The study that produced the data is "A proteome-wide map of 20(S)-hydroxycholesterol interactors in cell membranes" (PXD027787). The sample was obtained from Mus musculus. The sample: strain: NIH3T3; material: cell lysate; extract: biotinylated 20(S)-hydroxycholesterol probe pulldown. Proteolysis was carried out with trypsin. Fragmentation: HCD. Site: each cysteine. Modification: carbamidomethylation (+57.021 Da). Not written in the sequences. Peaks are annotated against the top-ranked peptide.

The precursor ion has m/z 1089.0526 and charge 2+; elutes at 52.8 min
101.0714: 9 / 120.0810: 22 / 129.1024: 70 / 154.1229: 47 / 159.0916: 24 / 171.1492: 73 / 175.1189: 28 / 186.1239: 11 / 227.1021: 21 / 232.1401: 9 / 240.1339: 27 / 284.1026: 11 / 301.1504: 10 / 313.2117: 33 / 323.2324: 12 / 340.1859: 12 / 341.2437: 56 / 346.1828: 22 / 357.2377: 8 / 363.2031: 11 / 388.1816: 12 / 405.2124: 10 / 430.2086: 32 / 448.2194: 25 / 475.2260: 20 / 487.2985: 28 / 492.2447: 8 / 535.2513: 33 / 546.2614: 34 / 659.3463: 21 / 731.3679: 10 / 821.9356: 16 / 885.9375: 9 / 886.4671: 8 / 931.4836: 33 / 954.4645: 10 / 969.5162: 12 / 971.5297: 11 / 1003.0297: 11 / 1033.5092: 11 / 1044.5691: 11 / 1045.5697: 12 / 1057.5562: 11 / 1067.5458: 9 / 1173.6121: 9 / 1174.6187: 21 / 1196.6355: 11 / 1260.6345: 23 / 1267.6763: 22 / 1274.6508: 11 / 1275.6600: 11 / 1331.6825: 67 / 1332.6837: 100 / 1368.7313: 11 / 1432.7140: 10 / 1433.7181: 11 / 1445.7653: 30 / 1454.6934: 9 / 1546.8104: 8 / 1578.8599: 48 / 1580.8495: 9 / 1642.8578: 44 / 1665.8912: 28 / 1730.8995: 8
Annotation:
* 175.1189 = y1 +R
* 232.1401 = y2 +G
* 346.1828 = y3 +N
* 475.2260 = y4 +E
* 546.2614 = y5 +A
* 659.3463 = y6 +L
* 886.4671 = y8 +NL
* 1033.5092 = y9 +M[+15.9949]
* 1260.6345 = y11 +NL
* 1331.6825 = y12 +A
* 1432.7140 = y13 +T
* 1642.8578 = y15 +PL
* 821.9356 = y15^2
* 1003.0297 = y18^2 +KFS
* 301.1504 = b2 +[+43.0058]-EK
* 448.2194 = b3 +F
* 535.2513 = b4 +S
* 969.5162 = y9-64
* 1196.6355 = y11-64
* 1267.6763 = y12-64
* 1578.8599 = y15-64
* 1665.8912 = y16-64
* 430.2086 = b3-18
* 363.2031 = KFS internal
* 120.0810 = imm(F)
* 1332.6837 = y12+i
* 1433.7181 = y13+i
Likeliest peptide: [+43.0058]-EKFSPLTANLM[+15.9949]NLLAENGR
Reliability: 0.85
Alternatives: other 0.15
Monoisotopic mass: 2176.0947 Da; Precursor mass error: -1.8 ppm; From protein: ATP synthase peripheral stalk subunit OSCP, mitochondrial (Atp5po, Q9DB20); Protein's organism: Mus musculus; Observed mass: 2176.091 Da; Order not fixed by the main ion series: P5-L6, N9-L10, N12-L13